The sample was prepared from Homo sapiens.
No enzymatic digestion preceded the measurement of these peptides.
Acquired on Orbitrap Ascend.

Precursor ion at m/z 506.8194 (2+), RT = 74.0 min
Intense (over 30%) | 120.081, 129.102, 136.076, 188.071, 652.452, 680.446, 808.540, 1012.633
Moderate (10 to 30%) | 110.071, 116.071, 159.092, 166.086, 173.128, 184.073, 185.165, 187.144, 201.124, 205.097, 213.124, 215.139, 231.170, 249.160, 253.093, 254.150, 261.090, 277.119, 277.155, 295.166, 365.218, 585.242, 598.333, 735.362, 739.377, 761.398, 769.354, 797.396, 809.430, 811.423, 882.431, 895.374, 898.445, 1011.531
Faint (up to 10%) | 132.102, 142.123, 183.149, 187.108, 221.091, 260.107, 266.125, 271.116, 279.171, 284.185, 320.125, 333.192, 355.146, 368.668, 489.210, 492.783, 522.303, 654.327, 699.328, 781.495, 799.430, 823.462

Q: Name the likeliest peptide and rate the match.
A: VTRLPIKW
Confidence: secure, 98%

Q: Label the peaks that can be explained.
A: 159.092 imm W, 173.128 a2, 201.124 b2, 205.097 y1, 284.185 b5(2+), 333.192 y2, 652.452 a6, 680.446 b6, 808.540 b7, 1012.633 precursor